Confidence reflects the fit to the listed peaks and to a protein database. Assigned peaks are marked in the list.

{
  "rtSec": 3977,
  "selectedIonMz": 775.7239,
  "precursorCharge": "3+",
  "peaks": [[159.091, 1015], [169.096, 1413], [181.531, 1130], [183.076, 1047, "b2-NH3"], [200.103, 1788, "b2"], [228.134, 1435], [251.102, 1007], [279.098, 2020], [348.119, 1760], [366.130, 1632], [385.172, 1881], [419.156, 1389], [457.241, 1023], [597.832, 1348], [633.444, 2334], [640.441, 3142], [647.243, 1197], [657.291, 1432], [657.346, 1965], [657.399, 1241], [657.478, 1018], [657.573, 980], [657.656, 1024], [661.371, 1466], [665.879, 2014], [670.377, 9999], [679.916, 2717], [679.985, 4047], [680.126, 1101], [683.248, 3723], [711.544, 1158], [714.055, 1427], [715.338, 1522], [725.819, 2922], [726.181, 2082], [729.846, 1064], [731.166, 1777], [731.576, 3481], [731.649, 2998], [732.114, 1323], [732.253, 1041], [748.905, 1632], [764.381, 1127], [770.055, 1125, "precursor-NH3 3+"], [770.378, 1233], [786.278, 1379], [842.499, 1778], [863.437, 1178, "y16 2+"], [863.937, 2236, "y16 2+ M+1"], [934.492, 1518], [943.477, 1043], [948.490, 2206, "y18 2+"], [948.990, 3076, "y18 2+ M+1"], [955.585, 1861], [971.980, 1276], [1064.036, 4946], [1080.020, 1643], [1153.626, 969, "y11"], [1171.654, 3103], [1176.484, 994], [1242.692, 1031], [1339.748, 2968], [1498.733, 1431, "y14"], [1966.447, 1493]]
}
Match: AQTEGINISEEALN[Deamidated]HLGEIGTK [45%]
Measured neutral mass: 2324.150 Da

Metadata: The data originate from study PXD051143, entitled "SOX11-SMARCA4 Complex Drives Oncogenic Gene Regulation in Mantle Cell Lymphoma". Sample species: Homo sapiens. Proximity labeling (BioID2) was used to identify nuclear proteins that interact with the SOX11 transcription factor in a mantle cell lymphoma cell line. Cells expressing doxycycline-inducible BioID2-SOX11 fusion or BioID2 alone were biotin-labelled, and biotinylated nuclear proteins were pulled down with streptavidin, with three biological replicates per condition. Recorded for this sample: strain: JVM2; material: nuclear protein extract; genotype: BioID2 only (control); treatment: doxycycline 0.1 ug/mL and biotin 50 uM; time: 24 h; extract: streptavidin pull-down of biotinylated proteins. Cleaved with trypsin. Setup: Orbitrap Fusion Lumos, HCD.